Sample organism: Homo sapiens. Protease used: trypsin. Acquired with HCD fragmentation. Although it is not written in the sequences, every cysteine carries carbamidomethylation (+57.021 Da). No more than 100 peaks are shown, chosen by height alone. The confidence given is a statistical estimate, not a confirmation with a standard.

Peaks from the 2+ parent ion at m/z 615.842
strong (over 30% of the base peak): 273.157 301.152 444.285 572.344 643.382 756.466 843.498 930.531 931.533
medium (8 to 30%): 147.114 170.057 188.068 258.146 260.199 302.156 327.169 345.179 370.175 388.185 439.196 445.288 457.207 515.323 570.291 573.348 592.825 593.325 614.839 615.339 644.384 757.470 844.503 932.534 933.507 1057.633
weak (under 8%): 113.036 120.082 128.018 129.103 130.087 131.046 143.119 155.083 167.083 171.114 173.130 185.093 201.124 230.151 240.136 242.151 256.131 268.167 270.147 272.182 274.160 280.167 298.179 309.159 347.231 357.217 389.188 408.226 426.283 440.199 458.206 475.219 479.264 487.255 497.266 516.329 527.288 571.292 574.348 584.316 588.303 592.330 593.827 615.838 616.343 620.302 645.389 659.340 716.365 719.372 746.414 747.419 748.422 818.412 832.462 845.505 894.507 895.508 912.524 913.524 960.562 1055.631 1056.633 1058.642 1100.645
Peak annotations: 129.103 = y1-H2O | 130.087 = y1-NH3 | 131.046 = b1 | 143.119 = int GL-CO | 147.114 = y1 | 167.083 = int PS-H2O | 170.057 = b2-H2O | 171.114 = int GL | 173.130 = int LS-CO | 185.093 = int PS | 188.068 = b2 | 201.124 = int LS | 240.136 = int GLS-H2O | 242.151 = int LAG | 256.131 = int APS | 258.146 = int GLS | 260.199 = y2 | 273.157 = a3 | 274.160 = a3 isotope | 280.167 = int PSL-H2O | 298.179 = int PSL | 301.152 = b3 | 302.156 = b3 isotope | 345.179 = int GLSS | 347.231 = y3 | 370.175 = b4-H2O | 388.185 = b4 | 389.188 = b4 isotope | 444.285 = y4 | 445.288 = y4 isotope | 457.207 = b5-H2O | 458.206 = b5-H2O isotope | 475.219 = b5 | 515.323 = y5 | 516.329 = y5 isotope | 570.291 = b6-H2O | 571.292 = b6-H2O isotope | 572.344 = y6 | 573.348 = y6 isotope | 574.348 = y6 2nd isotope | 588.303 = b6 | 615.838 = parent++ | 616.343 = parent++ isotope | 643.382 = y7 | 644.384 = y7 isotope | 645.389 = y7 2nd isotope | 659.340 = b7 | 716.365 = b8 | 756.466 = y8 | 757.470 = y8 isotope | 843.498 = y9 | 844.503 = y9 isotope | 845.505 = y9 2nd isotope | 912.524 = y10-H2O | 913.524 = y10-H2O isotope | 930.531 = y10 | 931.533 = y10 isotope | 932.534 = y10 2nd isotope | 1100.645 = y12
Call: (+43.01)-SGLSSLAGAPSLK
P(correct): 0.99
Also possible: none in contention
Formula: C52H91N15O19
Calculated mass: 1229.6616 Da
Bond coverage: 12 of 12
Measured neutral mass: 1229.669 Da
Order not shown by the fragments: none